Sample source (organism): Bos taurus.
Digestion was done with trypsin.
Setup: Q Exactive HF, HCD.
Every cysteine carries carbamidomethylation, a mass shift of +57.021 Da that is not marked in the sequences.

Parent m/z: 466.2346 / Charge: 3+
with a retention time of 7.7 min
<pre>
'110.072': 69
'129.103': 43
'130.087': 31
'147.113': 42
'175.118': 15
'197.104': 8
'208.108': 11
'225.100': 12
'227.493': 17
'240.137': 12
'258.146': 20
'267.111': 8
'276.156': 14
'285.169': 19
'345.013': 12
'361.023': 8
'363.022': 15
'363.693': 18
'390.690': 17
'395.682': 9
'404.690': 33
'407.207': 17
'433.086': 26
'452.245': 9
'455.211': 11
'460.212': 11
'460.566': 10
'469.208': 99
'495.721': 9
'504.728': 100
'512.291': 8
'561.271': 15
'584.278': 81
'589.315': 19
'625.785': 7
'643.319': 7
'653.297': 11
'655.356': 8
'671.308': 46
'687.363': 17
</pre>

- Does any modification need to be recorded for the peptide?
  Modifications to report: none.

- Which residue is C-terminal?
  Lysine (K)

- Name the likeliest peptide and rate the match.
  1. RGAPSDSHEALEK: 0.99

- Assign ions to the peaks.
  y1 = 147.11, y2 = 276.16, y5 = 589.32, y6^2+ = 363.69, y7^2+ = 407.21, b3 = 285.17, b6 = 584.28, b7 = 671.31, b8^2+ = 404.69, b9^2+ = 469.21, b10^2+ = 504.73, b11^2+ = 561.27, b12^2+ = 625.79, y1-H2O = 129.10, y1-NH3 = 130.09, y2-H2O = 258.15, b2-NH3 = 197.10, b7-H2O = 653.30, b8-H2O^2+ = 395.68, b9-H2O^2+ = 460.21, b10-H2O^2+ = 495.72, a7 = 643.32, parent-NH3^3+ = 460.57, SH internal = 225.10, HE internal = 267.11, H immonium = 110.07

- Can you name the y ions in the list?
  y1, y2, y5, y6 and y7.

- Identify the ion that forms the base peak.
  At m/z 504.728 the ion is b10^2+, which denotes the first 10 residues (RGAPSDSHEA), charge 2+.

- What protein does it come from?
  TRIO and F-actin binding protein (TRIOBP, F6RV75), residues 342 to 354.

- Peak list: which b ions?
  b3, b6, b7, b8, b9, b10, b11 and b12.